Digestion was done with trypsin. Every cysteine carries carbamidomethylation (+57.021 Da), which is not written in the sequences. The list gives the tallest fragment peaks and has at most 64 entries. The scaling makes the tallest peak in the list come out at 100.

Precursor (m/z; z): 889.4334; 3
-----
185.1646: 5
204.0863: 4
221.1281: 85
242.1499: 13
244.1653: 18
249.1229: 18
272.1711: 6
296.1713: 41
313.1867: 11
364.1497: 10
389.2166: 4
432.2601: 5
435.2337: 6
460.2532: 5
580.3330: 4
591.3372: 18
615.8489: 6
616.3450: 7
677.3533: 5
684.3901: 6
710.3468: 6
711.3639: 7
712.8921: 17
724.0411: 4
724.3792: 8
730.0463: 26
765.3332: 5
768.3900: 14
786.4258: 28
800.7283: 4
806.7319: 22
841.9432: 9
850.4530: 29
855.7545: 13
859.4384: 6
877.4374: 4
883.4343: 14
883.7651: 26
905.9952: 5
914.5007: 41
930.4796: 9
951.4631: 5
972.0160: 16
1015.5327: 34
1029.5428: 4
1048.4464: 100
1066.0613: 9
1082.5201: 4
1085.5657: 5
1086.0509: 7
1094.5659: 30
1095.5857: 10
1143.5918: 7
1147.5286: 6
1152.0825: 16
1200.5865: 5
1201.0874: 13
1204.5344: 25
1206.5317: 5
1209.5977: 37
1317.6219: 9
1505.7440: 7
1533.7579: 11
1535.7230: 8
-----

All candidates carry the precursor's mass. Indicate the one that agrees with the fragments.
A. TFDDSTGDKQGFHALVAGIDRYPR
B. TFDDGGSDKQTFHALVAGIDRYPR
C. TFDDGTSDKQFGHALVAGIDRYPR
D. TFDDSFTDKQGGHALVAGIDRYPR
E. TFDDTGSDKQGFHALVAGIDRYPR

Best fit: C
Matched b and y ion counts: 16 for A, 13 for B, 19 for C, 13 for D and 17 for E.

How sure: 99%
Explained peaks: y2+ at 272.1711, y3+ at 435.2337, y4+ at 591.3372, y4++ at 296.1713, y10++ at 580.3330, y11++ at 615.8489, y12++ at 684.3901, y13++ at 712.8921, y14++ at 786.4258, y15++ at 850.4530, y16++ at 914.5007, y17++ at 972.0160, y18++ at 1015.5327, y19++ at 1066.0613, y20++ at 1094.5659, y21++ at 1152.0825, y21+++ at 768.3900, y22++ at 1209.5977, y22+++ at 806.7319, y23+++ at 855.7545, b2+ at 249.1229, b3+ at 364.1497, y7-NH3+ at 859.4384, y8-NH3+ at 930.4796, y9-NH3+ at 1029.5428, y15-NH3++ at 841.9432, y16-NH3++ at 905.9952, y20-H2O++ at 1085.5657, y20-NH3++ at 1086.0509, y22-H2O++ at 1200.5865, y22-NH3++ at 1201.0874, a2+ at 221.1281, p-H2O+++ at 883.4343, p-NH3+++ at 883.7651, AGI internal at 242.1499, y11++ 13C at 616.3450